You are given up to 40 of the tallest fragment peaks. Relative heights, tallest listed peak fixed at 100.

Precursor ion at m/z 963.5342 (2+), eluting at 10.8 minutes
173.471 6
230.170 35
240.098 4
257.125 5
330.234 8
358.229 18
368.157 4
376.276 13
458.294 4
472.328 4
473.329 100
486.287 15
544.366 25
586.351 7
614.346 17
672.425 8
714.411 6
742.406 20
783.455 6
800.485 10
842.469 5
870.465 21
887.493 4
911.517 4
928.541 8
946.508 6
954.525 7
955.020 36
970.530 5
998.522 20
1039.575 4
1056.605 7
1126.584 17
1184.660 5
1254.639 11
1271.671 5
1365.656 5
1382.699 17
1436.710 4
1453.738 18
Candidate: [TMT6plex]-QQQQQQQQQAPK[TMT6plex] (confidence 0.99)
Modified residues: a TMT 6/10/11-plex tag on the N-terminus and a TMT 6/10/11-plex tag on K12
Molecular formula: C75[13C]8H138N24[15N]2O26
Explained intensity: 93%
Residues the ladder does not order: none
Fragment matches: y2 = 473.329, p-NH3^2+ = 955.020, cleaved tag = 230.170, y3 = 544.366, b5 = 870.465, b4 = 742.406, b6 = 998.522, b10 = 1453.738, b1 = 358.229, b3 = 614.346, b9 = 1382.699, b7 = 1126.584, b2 = 486.287, y1 = 376.276, b8 = 1254.639, y5 = 800.485, y4 = 672.425, y6 = 928.541, a1 = 330.234, a3 = 586.351, y7 = 1056.605, p-H2O^2+ = 954.525, a4 = 714.411, y5-NH3 = 783.455, y8 = 1184.660, int. QQ = 257.125, a6 = 970.530, a5 = 842.469, y6-NH3 = 911.517, b10-NH3 = 1436.710, a2 = 458.294, y7-NH3 = 1039.575

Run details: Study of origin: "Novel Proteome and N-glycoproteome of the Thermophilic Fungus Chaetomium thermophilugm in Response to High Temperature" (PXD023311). Material from Thermochaetoides thermophila was analysed. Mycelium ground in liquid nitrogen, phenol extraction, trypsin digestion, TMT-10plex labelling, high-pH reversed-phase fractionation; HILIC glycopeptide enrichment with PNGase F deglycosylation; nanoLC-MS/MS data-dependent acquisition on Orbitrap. Recorded for this sample: strain: CGMCC 3.17990; material: mycelium; medium: CCM medium; time: 3 days growth; temperature: 30, 50 and 55 °C mixed in one TMT set; fraction: 3. The protein sample was treated with trypsin for digestion. The fragmentation method was HCD, and the measurements were made on Q Exactive Plus.